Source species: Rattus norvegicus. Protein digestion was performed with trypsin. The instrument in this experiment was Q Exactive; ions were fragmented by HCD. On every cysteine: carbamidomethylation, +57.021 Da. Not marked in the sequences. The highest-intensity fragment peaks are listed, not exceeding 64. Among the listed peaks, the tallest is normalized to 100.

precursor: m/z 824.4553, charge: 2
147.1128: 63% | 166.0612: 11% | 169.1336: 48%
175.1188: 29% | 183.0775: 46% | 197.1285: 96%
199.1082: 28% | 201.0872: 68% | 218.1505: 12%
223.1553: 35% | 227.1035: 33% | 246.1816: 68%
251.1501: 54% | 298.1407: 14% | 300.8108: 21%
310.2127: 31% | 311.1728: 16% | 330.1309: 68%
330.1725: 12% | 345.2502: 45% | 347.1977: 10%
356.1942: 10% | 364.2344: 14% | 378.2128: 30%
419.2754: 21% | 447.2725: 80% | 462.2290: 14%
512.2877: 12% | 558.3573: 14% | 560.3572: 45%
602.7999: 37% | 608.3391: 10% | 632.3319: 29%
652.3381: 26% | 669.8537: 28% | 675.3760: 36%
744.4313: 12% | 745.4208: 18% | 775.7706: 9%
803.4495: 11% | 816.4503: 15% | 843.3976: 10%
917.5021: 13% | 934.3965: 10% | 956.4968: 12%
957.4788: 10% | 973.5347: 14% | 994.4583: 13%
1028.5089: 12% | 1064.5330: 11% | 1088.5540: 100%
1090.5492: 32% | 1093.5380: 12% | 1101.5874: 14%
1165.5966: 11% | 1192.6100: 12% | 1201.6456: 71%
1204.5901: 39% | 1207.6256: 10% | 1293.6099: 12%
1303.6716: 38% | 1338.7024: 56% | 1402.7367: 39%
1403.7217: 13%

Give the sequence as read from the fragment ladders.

The neutral mass is 1646.896 Da for the 2+ precursor at m/z 824.4553.

From a start of water plus a proton (19.018), the y ions read from the C-terminal end:
y1 147.1128: +128.0950 = K
y2 246.1816: +99.0688 = V
y3 345.2502: +99.0686 = V
y5 558.3573: +213.1071 = a gap that could be G + R, or N + V
y? 744.4313: +186.0740 = a gap that could be W, or A + D, or E + G
y? 973.5347: +229.1034 = a gap that could be Q + T
y? 1088.5540: +115.0193 = D
y? 1201.6456: +113.0916 = L/I
y? 1338.7024: +137.0568 = H
Subtract the last y ion from the whole peptide (MH+): 309.20 = unidentified residues

b ladder, starting at 1.007 for a proton, read from the N-terminus:
b2 197.1285: +196.1212 = a gap that could be P + V
b3 310.2127: +113.0842 = L/I
b4 447.2725: +137.0598 = H
b5 560.3572: +113.0847 = L/I
b6 675.3760: +115.0188 = D
b7 803.4495: +128.0735 = Q
b? 1090.5492: +287.0997 = unidentified residues
b? 1204.5901: +114.0409 = N
b? 1303.6716: +99.0815 = V
b? 1402.7367: +99.0651 = V
How far from the last b ion to MH+ minus water? 227.16 = a gap that could be A + R, or K + V

Between the cleavages of b 803.4495 and y 744.4313, by the precursor mass: 101.03 = T

Result: [196.1212]LHLDQT[186.0740]NVVVK, incomplete where a mass is shown. L = Leu or Ile.

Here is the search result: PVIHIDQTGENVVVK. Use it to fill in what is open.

- PV: calculated 196.121, observed 196.1212
- GE: calculated 186.064, observed 186.0740
Calculated mass 1646.899 Da; observed 1646.896 Da.

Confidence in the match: confident
Fragment annotation: {"y10": 1088.5540, "b2": 197.1285, "b4": 447.2725, "y11": 1201.6456, "y2": 246.1816, "y1": 147.1128, "y12": 1338.7024, "internal IH": 251.1501, "a2": 169.1336, "b5": 560.3572, "y3": 345.2502, "b13": 1402.7367, "b11": 1204.5901, "b12": 1303.6716, "b11^2": 602.7999, "b6": 675.3760, "internal IH-CO": 223.1553, "b10": 1090.5492, "b3": 310.2127, "y12^2": 669.8537, "b12^2": 652.3381, "a4": 419.2754, "y9": 973.5347, "internal IHI": 364.2344, "y5": 558.3573, "y7": 744.4313, "y9-NH3": 956.4968, "b7": 803.4495}